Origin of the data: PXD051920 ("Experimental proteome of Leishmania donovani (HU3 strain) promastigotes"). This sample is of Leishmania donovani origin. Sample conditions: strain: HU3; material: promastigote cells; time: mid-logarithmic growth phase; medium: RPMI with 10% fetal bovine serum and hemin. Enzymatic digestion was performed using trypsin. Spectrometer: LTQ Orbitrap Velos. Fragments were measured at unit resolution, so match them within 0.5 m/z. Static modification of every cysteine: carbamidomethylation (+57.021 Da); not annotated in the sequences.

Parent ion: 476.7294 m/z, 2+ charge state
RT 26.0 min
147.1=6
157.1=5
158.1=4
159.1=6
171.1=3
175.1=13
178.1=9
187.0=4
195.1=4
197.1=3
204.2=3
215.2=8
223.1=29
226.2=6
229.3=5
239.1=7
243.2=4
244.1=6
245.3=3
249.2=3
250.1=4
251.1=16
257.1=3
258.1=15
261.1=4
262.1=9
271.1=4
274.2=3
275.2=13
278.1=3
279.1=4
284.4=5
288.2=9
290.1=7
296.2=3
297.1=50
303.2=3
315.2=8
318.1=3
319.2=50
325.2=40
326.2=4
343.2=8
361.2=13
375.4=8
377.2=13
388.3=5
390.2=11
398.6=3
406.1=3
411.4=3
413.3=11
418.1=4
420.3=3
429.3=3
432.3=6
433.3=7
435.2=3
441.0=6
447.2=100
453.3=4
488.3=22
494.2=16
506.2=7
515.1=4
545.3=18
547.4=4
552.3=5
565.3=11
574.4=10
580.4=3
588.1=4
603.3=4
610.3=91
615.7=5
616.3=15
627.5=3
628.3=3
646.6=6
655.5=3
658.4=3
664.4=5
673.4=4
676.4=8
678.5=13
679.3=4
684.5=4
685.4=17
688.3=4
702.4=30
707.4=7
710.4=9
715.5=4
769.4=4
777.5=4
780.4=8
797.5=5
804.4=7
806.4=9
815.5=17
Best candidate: EGGVYGAGSR
Reliability: confident, 99%
Modified residues: none
Elemental formula: C39H61N13O15
Bond coverage: 7 of 9
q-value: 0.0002
Precursor neutral mass: 951.444 Da
Explained peaks:
447.2 → y5
610.3 → y6
319.2 → y3
325.2 → b4-H2O
488.3 → b5-H2O
545.3 → b6-H2O
616.3 → b7-H2O
175.1 → y1
390.2 → y4
806.4 → y9-NH3
262.1 → y2
315.2 → a4
343.2 → b4
506.2 → b5
159.1 → a2
157.1 → y1-H2O
187.0 → b2
673.4 → b8-H2O